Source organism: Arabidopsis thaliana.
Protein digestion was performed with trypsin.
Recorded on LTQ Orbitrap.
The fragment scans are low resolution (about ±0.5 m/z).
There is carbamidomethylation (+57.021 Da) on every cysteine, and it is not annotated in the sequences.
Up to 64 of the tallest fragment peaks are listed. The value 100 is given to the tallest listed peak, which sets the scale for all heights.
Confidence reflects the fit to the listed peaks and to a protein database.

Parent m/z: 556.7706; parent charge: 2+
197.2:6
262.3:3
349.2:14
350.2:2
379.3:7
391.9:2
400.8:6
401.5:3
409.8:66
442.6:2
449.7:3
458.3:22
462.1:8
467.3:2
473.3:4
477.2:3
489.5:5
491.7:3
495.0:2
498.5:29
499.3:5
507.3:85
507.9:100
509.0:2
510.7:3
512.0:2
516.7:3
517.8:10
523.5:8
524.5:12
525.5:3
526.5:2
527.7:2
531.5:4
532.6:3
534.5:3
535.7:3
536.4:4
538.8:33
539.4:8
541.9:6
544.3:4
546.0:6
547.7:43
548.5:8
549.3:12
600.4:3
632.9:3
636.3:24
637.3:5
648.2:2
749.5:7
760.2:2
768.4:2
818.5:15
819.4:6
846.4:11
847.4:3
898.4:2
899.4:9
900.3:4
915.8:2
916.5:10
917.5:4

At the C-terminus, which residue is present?
R (arginine).

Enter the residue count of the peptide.
Peptide length = 10 residues.

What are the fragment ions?
262.3 y2 +SR; 349.2 y3 +S; 549.3 y5 +SL; 636.3 y6 +S; 749.5 y7 +L; 916.5 y8 +S[+79.9663]; 197.2 b2 +VP; 477.2 b4 +S[+79.9663]L; 818.5 y8-H3PO4; 898.4 y8-H2O; 899.4 y8-NH3; 409.8 y8-H3PO4²⁺; 458.3 y9-H3PO4²⁺; 498.5 y9-H2O²⁺; 379.3 b4-H3PO4; 507.9 precursor-H3PO4²⁺; 547.7 precursor-H2O²⁺; 350.2 y3+i; 637.3 y6+i; 819.4 y8-H3PO4+i; 900.3 y8-NH3+i; 917.5 y8+i

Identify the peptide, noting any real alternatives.
VPS[+79.9663]LSSLSSR
Match probability: 99%
Lower-ranked matches: none found

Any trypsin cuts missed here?
Zero missed sites.

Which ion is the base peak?
At m/z 507.9: precursor-H3PO4²⁺, corresponding to the whole peptide after loss of phosphoric acid.

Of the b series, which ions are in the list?
b2 and b4.